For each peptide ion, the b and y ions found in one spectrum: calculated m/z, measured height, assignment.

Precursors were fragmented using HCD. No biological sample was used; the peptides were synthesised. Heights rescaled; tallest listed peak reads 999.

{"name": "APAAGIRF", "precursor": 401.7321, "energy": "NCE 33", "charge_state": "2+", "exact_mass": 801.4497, "peaks": [[166.0863,50,"y1"],[169.0972,290,"b2"],[240.1343,90,"b3"],[322.1874,20,"y2"],[366.2136,400,"y7++"],[435.2714,10,"y3"],[492.2929,220,"y4"],[563.3300,579,"y5"],[634.3671,999,"y6"],[731.4199,110,"y7"]]}

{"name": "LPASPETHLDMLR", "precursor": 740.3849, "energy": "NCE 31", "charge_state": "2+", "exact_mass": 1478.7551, "peaks": [[175.1190,130,"y1"],[211.1441,240,"b2"],[282.1812,150,"b3"],[288.2030,30,"y2"],[369.2133,220,"b4"],[392.7104,40,"y6++"],[419.2435,270,"y3"],[443.2342,70,"y7++"],[507.7555,20,"y8++"],[531.2667,10,"b10++"],[534.2704,140,"y4"],[556.2819,659,"y9++"],[595.3086,20,"b6"],[599.7979,579,"y10++"],[635.3165,120,"y11++"],[647.3545,160,"y5"],[683.8428,959,"y12++"],[696.3563,20,"b7"],[784.4134,200,"y6"],[833.4152,30,"b8"],[885.4611,230,"y7"],[1014.5037,120,"y8"],[1061.5262,40,"b10"],[1111.5564,999,"y9"],[1192.5667,20,"b11"],[1198.5885,290,"y10"],[1269.6256,380,"y11"],[1305.6508,10,"b12"],[1366.6783,80,"y12"]]}

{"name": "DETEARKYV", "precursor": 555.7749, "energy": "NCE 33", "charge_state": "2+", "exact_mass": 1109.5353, "peaks": [[118.0863,50,"y1"],[245.0768,699,"b2"],[281.1496,210,"y2"],[318.6950,30,"y5++"],[346.1245,110,"b3"],[383.2163,50,"y6++"],[409.2445,40,"y3"],[433.7402,509,"y7++"],[475.1671,10,"b4"],[497.2354,300,"b8++"],[498.2614,150,"y8++"],[565.3456,110,"y4"],[636.3828,569,"y5"],[702.3053,60,"b6"],[765.4254,549,"y6"],[830.4003,370,"b7"],[866.4730,999,"y7"],[993.4636,40,"b8"],[995.5156,20,"y8"]]}

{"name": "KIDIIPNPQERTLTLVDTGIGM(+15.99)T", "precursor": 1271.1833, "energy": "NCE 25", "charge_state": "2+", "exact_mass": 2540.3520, "peaks": [[357.2133,200,"b3"],[470.2973,200,"b4"],[583.3813,999,"b5"],[595.2756,400,"y6"],[710.3026,200,"y7"],[809.3710,100,"y8"],[974.0491,200,"b17++"],[979.9962,100,"y18++"],[1053.0837,100,"b19++"],[1109.6257,500,"b20++"],[1138.1365,200,"b21++"],[1211.6542,500,"b22++"]]}

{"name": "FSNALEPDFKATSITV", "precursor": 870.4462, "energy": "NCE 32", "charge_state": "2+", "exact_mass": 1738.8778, "peaks": [[118.0863,60,"y1"],[219.1339,809,"y2"],[235.1077,220,"b2"],[349.1506,789,"b3"],[420.1878,999,"b4"],[533.2719,230,"b5"],[539.7926,20,"y10++"],[575.2824,20,"b10++"],[662.3144,200,"b6"],[719.4298,110,"y7"],[761.3828,30,"b14++"],[866.4982,180,"y8"],[981.5251,30,"y9"],[1021.4625,20,"b9"],[1078.5779,619,"y10"],[1207.6205,160,"y11"],[1220.5946,30,"b11"],[1320.7046,90,"y12"],[1408.6743,40,"b13"],[1521.7584,20,"b14"]]}

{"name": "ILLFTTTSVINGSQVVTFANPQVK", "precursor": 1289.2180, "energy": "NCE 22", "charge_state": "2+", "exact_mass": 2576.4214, "peaks": [[246.1812,70,"y2"],[340.2595,70,"b3"],[374.2398,23,"y3"],[471.2926,999,"y4"],[487.3279,23,"b4"],[585.3355,581,"y5"],[588.3755,70,"b5"],[656.3726,488,"y6"],[689.4232,70,"b6"],[790.4709,46,"b7"],[803.4410,302,"y7"],[877.5029,93,"b8"],[904.4887,651,"y8"],[976.5714,256,"b9"],[1003.5571,279,"y9"],[1089.6554,256,"b10"],[1102.6255,139,"y10"],[1203.6984,116,"b11"],[1230.6841,116,"y11"],[1260.7198,46,"b12"],[1317.7162,93,"y12"],[1347.7518,23,"b13"],[1374.7375,279,"y13"],[1475.8104,46,"b14"],[1488.7805,395,"y14"],[1574.8788,93,"b15"],[1601.8646,349,"y15"],[1673.9473,139,"b16"],[1700.9330,70,"y16"],[1787.9650,70,"y17"],[1922.0634,46,"b18"],[1993.1005,46,"b19"]]}